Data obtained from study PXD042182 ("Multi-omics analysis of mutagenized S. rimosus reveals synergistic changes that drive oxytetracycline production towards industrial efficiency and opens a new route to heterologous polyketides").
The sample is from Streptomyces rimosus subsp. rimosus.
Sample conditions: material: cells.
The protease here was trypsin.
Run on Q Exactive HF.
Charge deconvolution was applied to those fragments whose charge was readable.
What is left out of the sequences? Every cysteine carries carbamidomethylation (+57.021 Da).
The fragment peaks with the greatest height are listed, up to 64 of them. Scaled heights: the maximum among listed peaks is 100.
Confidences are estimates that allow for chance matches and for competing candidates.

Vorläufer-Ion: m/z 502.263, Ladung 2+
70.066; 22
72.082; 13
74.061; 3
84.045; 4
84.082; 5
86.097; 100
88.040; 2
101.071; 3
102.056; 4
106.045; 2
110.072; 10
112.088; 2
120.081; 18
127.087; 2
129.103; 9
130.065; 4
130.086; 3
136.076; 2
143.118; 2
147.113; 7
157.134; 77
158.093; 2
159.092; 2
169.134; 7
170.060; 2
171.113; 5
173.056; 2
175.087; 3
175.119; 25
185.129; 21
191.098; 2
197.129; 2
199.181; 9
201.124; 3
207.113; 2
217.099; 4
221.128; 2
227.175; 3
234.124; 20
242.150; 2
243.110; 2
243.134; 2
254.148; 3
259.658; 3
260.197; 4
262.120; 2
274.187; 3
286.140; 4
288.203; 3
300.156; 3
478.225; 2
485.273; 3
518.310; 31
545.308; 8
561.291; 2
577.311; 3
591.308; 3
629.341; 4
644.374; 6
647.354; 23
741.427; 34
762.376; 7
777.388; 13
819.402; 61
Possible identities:
* ALGDEPFVR, probability 99%
Modifications: none; Chemical formula: C45H70N12O14; Matched intensity: 68%; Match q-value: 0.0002; Species: Streptomyces rimosus; Order taken from the database: A1-L2, P6-F7
Fragment assignments: L/I immonium at 86.10, a2 at 157.13, y7 at 819.40, y4 at 518.31, y1 at 175.12, y5 at 647.35, P immonium at 70.07, b2 at 185.13, F immonium at 120.08, V immonium at 72.08, y6 at 762.38, internal-LG at 171.11, E immonium at 102.06, internal-LGD at 286.14, y5-H2O at 629.34, E-H2O immonium at 84.05, y2 at 274.19, y4++ at 259.66, internal-LG-CO at 143.12, y1-NH3 at 158.09, R-NH3 immonium at 112.09, D immonium at 88.04, internal-GD at 173.06, b3 at 242.15